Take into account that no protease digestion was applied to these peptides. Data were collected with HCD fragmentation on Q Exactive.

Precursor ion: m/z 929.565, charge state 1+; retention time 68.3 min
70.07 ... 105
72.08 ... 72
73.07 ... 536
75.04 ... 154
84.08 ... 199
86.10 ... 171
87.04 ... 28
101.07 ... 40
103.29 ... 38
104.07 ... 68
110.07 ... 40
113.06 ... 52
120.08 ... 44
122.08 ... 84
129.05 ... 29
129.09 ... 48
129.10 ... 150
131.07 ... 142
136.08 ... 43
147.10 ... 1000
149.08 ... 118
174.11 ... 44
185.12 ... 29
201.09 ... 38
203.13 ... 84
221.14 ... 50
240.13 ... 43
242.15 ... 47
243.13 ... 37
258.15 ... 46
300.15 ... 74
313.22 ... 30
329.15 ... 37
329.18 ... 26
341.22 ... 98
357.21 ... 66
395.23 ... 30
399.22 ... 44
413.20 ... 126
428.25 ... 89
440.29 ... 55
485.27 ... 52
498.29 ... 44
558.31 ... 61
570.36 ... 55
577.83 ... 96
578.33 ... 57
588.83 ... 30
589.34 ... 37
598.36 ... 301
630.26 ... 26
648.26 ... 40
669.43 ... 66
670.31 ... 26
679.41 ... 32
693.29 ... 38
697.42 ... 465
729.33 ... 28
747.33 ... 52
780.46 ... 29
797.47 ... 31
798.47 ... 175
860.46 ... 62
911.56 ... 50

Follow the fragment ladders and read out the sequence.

Since the precursor at m/z 929.565 has charge 1+, its neutral mass is 928.558 Da.

b ladder, read from the N-terminal end, beginning with a proton (1.007):
b2 258.15: +257.14 = a gap, perhaps E + K, or R + T
b3 357.21: +99.06 = V
b4 428.25: +71.04 = A
b5 485.27: +57.02 = G
b6 598.36: +113.09 = L/I
b7 697.42: +99.06 = V
b8 798.47: +101.05 = T
Last b ion to MH+ minus water: 113.08 = L/I

That gives [257.14]VAGLVTL; these steps do not settle the rest. L is written for L/I.

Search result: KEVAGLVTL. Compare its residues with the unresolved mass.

257.14 = KE (calculated 257.138)
Peptide mass: 928.559 Da (calculated).

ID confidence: 99%
Fragment assignments:
258.15	b2
357.21	b3
428.25	b4
485.27	b5
598.36	b6
697.42	b7
798.47	b8
679.41	b7-H2O
780.46	b8-H2O
570.36	a6
669.43	a7
911.56	precursor-H2O
242.15	int(AGL)
300.15	int(EVA)
341.22	int(VAGL)
72.08	imm V
84.08	imm K-NH3
86.10	imm L/I